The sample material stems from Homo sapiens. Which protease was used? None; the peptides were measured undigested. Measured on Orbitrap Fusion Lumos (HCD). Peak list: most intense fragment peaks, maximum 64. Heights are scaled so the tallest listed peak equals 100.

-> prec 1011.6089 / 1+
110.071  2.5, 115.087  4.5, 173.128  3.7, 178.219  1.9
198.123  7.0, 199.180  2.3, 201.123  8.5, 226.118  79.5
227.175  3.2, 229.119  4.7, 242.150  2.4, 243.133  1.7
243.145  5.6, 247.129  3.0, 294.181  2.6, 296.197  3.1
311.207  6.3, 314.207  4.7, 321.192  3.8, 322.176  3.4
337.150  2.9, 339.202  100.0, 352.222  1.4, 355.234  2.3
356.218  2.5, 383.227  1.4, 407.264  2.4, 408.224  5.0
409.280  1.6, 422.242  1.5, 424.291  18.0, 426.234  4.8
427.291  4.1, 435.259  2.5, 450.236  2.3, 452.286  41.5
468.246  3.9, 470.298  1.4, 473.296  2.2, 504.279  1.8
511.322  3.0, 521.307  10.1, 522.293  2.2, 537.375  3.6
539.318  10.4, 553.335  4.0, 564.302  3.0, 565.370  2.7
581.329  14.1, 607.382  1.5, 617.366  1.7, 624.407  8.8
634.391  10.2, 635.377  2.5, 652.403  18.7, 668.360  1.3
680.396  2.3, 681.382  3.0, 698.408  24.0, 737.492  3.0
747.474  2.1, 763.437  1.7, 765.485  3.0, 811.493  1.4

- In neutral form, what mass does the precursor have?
  Neutral mass: 1010.602 Da; formula: (m/z − 1.00728) × 1.

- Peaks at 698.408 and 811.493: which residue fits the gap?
  Difference 113.085, in line with leucine or isoleucine (L/I) (residue mass 113.084).

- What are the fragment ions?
  247.129: y(2)+ +EV | 473.296: y(4)+ +LI | 698.408: y(6)+ +PQ | 811.493: y(7)+ +L | 201.123: b(2)+ +SL | 314.207: b(3)+ +L | 539.318: b(5)+ +PQ | 652.403: b(6)+ +L | 765.485: b(7)+ +I | 229.119: y(2)-H2O+ | 680.396: y(6)-H2O+ | 681.382: y(6)-NH3+ | 521.307: b(5)-H2O+ | 522.293: b(5)-NH3+ | 634.391: b(6)-H2O+ | 635.377: b(6)-NH3+ | 747.474: b(7)-H2O+ | 173.128: a(2)+ | 511.322: a(5)+ | 624.407: a(6)+ | 737.492: a(7)+ | 339.202: int LPQ | 355.234: int QLI | 356.218: int LIE | 452.286: int LLPQ | 581.329: int PQLIE

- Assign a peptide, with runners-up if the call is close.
  - SLLPQLIEV: 99%

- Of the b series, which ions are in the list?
  b2, b3, b5, b6 and b7.

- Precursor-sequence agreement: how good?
  Taking 1011.6085 as the calculated m/z, the error equals +0.4 ppm.

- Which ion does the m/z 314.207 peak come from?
  That peak, m/z 314.207, is b(3)+: the first 3 residues (SLL), charge 1+.

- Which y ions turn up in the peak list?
  y2, y4, y6 and y7.